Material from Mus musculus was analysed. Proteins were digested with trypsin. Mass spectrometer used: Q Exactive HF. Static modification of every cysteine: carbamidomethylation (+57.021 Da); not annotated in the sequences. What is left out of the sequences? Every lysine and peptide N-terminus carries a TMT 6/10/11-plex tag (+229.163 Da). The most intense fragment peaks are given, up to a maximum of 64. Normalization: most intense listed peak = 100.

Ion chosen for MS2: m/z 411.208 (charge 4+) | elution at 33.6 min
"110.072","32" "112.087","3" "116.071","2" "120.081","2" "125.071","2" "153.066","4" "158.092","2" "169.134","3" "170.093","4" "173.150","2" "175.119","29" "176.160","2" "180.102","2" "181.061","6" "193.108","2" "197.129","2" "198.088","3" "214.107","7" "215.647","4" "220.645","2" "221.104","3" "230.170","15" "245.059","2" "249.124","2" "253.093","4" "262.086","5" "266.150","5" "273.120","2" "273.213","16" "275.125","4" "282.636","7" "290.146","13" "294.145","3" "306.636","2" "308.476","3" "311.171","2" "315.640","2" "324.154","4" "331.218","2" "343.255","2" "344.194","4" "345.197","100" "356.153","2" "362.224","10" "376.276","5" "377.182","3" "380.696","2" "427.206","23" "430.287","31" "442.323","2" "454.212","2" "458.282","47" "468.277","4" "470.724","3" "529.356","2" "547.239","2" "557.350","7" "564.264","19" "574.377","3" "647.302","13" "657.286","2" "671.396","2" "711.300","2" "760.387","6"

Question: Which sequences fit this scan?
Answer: DIVNM[Oxidation]LM[Oxidation]HHDR (0.99)

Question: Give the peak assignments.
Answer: 175.119 = y1; 290.146 = y2; 427.206 = y3; 214.107 = y3^2; 564.264 = y4; 282.636 = y4^2; 711.300 = y5; 356.153 = y5^2; 345.197 = b1; 458.282 = b2; 557.350 = b3; 671.396 = b4; 158.092 = y1-NH3; 273.120 = y2-NH3; 547.239 = y4-NH3; 647.302 = y5-CH4SO; 324.154 = y5-CH4SO^2; 760.387 = y6-CH4SO; 430.287 = a2; 529.356 = a3; 253.093 = internal-HD; 262.086 = internal-NM[Oxidation]; 275.125 = internal-HH; 110.072 = immonium H; 112.087 = immonium R-NH3; 230.170 = cleaved tag

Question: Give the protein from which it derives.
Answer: Glycogen phosphorylase, muscle form (Pygm, Q9WUB3), residues 761 to 771; it is shared, with other genes numbering 1.

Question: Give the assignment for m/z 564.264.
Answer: The ion y4 gives the peak at m/z 564.264; it corresponds to the last 4 residues (HHDR), charge 1+.

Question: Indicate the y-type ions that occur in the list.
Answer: y1, y2, y3, y4 and y5.

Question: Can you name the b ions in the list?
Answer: b1, b2, b3 and b4.